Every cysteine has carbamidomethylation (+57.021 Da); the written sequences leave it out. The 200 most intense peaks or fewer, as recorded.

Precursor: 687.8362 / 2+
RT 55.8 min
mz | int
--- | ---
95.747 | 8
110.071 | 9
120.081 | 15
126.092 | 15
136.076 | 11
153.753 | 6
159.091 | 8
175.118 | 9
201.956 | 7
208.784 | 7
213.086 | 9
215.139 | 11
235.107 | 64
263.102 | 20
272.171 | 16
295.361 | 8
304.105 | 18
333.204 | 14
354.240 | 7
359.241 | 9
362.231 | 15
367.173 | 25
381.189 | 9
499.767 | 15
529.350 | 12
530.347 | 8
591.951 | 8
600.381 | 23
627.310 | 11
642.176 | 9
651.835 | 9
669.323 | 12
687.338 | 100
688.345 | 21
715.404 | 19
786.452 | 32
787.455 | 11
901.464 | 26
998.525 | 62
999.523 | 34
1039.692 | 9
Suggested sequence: DFNPDADAK(+42.01)ALR
Match confidence: 0.99
PTMs: acetylation on K9; Molecular formula: C59H91N17O21; Theoretical neutral mass: 1373.6575 Da; Precursor mass error: +0.2 ppm; Cleavages seen: 9 of 11; Protein: Annexin A6 (ANXA6, P08133); Organism: Homo sapiens; Precursor neutral mass: 1373.658 Da; Specificity: one end was not made by the enzyme; Order not shown by the fragments: D1-F2, A10-L11
Labelled peaks:
  235.11 a2
  998.53 y9
  999.52 y9 isotope
  786.45 y7
  901.46 y8
  600.38 y5
  263.10 b2
  715.40 y6
  126.09 K(ac)-NH3 immonium
  120.08 F immonium
  499.77 y9²⁺
  529.35 y4
  787.46 y7 isotope
  359.24 y3
  175.12 y1
  213.09 int. PD

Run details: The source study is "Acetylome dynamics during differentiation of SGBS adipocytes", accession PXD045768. organism=Homo sapiens. Recorded for this sample: strain: SGBS; material: differentiating adipocytes (cells); treatment: adipogenic differentiation; extract: acetyl-lysine immunoaffinity enriched peptides. The digest was prepared with trypsin. The measurements were made on Q Exactive HF.